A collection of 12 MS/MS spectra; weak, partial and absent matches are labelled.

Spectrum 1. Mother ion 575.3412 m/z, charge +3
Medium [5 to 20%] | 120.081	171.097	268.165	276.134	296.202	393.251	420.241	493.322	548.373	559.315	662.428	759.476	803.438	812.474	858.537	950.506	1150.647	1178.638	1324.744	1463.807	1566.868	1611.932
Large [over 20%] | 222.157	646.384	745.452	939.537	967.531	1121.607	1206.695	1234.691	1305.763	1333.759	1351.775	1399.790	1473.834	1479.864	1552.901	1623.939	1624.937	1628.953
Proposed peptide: unidentified

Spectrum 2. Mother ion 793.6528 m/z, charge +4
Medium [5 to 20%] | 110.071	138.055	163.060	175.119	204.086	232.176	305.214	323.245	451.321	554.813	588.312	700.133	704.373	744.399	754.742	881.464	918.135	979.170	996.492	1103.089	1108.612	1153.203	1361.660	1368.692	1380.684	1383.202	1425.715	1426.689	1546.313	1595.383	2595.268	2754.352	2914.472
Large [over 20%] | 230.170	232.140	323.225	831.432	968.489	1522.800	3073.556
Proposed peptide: unknown

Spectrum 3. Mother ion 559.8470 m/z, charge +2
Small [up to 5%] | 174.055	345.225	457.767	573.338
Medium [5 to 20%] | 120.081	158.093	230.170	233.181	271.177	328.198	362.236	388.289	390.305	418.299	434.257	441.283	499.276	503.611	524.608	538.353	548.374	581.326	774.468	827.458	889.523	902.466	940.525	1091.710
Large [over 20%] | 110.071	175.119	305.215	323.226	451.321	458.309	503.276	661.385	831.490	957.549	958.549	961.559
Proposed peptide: [TMTpro]-IQDLVAR (75%) / anything else (25%)
Peak identities: 158.093 -> y1-NH3 | 175.119 -> y1 | 305.215 -> intact tag | 328.198 -> y3-NH3 | 345.225 -> y3 | 390.305 -> a1 | 418.299 -> b1 | 441.283 -> y4-NH3 | 458.309 -> y4 | 573.338 -> y5 | 661.385 -> b3 | 774.468 -> b4

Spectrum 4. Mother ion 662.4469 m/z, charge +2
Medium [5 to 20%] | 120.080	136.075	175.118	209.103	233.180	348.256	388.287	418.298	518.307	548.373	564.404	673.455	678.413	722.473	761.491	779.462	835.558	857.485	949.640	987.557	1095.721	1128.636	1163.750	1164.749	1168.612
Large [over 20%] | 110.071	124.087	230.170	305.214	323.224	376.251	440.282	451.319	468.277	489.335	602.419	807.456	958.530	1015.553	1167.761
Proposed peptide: unidentified

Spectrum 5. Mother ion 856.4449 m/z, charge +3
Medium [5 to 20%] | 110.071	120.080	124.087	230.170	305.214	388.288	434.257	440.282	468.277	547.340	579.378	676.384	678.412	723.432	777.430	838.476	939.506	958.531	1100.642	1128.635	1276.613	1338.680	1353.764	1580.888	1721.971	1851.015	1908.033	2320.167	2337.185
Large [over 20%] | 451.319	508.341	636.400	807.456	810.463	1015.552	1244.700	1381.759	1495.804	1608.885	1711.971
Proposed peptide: unassigned

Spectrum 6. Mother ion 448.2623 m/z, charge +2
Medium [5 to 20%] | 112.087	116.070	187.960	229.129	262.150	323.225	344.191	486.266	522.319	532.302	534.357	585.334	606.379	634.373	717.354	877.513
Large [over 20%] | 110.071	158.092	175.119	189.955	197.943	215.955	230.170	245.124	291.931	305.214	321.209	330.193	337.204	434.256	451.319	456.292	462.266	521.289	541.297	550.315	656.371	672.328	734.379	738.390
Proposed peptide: none found

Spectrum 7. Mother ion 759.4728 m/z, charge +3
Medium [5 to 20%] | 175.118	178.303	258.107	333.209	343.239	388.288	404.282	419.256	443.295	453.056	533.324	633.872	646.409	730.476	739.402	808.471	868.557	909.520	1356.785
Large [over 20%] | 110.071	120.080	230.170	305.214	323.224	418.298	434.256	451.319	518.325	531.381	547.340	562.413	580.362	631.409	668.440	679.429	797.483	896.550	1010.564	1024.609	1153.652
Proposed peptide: no peptide assigned

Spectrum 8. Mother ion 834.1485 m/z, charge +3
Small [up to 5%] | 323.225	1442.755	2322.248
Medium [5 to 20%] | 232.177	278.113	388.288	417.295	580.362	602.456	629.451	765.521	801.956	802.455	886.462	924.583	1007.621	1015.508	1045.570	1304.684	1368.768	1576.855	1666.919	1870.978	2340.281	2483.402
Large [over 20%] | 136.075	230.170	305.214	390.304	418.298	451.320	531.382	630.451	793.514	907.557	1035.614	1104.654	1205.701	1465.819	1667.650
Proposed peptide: none found

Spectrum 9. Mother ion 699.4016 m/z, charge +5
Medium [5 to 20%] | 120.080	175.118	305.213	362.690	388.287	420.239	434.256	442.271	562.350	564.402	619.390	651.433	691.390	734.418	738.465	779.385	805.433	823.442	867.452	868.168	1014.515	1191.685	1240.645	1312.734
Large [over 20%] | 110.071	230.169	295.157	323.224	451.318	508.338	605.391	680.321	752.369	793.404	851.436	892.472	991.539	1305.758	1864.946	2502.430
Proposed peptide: no peptide assigned

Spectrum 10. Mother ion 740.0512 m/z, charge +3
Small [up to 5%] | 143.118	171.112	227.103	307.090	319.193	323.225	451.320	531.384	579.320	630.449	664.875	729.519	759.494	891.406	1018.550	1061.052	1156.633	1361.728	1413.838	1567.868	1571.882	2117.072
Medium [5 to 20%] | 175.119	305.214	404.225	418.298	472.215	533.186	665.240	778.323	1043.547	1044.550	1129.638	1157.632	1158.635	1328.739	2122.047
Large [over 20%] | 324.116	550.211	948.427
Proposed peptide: not identified

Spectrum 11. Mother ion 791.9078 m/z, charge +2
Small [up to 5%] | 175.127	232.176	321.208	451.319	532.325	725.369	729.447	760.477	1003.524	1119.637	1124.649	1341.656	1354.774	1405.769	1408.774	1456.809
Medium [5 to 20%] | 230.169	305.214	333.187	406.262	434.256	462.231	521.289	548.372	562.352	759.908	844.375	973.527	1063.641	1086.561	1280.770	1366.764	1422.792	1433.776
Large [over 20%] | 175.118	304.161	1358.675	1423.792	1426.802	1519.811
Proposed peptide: [TMTpro]-EM[Oxidation]VLAQEESAR (65%) / anything else (35%)
Peak identities: 175.118 -> y1 | 305.214 -> intact tag | 333.187 -> y3 | 406.262 -> a1 | 434.256 -> b1 | 462.231 -> y4 | 729.447 -> b4-CH4SO | 759.908 -> parent-CH4SO++

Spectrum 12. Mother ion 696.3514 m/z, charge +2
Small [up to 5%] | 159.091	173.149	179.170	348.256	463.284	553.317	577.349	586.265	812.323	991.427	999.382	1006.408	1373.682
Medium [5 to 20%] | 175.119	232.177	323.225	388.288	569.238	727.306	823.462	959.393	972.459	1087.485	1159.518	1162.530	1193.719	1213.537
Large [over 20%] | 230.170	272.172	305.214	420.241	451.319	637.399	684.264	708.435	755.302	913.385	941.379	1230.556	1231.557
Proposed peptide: unidentified

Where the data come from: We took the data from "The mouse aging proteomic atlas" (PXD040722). The sample under study is from Mus musculus. The proteins were cleaved with trypsin. Measurements were performed with Orbitrap Fusion Lumos as the instrument.